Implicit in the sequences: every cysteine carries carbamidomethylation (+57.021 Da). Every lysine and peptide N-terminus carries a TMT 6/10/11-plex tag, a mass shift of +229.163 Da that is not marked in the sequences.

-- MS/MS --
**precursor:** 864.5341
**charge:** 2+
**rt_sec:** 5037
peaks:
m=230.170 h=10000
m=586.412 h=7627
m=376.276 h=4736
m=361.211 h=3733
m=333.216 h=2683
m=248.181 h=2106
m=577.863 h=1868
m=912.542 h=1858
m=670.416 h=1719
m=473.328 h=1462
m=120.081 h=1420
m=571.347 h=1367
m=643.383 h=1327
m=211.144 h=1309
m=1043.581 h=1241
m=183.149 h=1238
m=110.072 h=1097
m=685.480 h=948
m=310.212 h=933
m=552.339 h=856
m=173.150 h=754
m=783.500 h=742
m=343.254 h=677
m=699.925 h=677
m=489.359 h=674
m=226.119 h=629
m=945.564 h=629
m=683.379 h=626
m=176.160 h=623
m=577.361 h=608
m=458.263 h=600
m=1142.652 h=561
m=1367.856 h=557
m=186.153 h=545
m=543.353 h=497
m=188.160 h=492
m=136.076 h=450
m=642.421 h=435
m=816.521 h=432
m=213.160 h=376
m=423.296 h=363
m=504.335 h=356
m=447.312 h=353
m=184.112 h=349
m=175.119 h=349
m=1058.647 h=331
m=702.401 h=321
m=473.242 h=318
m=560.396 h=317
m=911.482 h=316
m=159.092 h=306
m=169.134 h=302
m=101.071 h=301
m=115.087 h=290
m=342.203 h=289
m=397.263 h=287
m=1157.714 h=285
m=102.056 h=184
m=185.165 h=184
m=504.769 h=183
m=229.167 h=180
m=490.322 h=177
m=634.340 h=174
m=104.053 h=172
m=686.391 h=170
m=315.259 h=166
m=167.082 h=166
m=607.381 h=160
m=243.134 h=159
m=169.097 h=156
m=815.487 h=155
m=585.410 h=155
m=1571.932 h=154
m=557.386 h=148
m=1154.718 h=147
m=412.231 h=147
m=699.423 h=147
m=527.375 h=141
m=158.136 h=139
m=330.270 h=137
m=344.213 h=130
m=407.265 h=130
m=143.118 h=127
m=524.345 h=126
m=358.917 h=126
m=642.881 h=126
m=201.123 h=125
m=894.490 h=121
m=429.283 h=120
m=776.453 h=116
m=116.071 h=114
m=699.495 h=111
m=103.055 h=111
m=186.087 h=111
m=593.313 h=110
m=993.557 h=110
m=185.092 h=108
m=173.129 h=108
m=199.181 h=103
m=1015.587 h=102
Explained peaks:
| m/z | ion |
|---|---|
| 102.056 | Imm-E |
| 104.053 | Imm-M |
| 183.149 | int. PI-CO |
| 185.165 | int. IV-CO |
| 211.144 | int. PI |
| 213.160 | int. IV |
| 230.170 | whole tag |
| 243.134 | int. LE |
| 310.212 | int. PIV |
| 333.216 | a1 |
| 342.203 | int. VLE |
| 361.211 | b1 |
| 376.276 | y1 |
| 423.296 | int. PIVL |
| 458.263 | b2 |
| 473.242 | int. VLEM |
| 489.359 | y2 |
| 543.353 | a3 |
| 552.339 | int. PIVLE |
| 571.347 | b3 |
| 586.412 | y3 |
| 642.421 | a4 |
| 670.416 | b4 |
| 683.379 | int. PIVLEM |
| 685.480 | y4 |
| 783.500 | b5 |
| 816.521 | y5 |
| 912.542 | b6 |
| 945.564 | y6 |
| 1015.587 | a7 |
| 1043.581 | b7 |
| 1058.647 | y7 |
| 1142.652 | b8 |
| 1157.714 | y8 |
| 1367.856 | y10 |
Leading candidate: MPIVLEMVPLK
Probability: 0.99
Close rivals: none
Mods: only the fixed ones | Calculated mass: 1727.0495 Da | Error: +2.4 ppm | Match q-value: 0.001

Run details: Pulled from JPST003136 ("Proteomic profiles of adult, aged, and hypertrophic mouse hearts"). Organism of origin: Mus musculus. Conditions of this sample: strain: C57BL/6J; material: heart left ventricle. enzyme=trypsin. MS2 spectra: HCD, acquired on Q Exactive.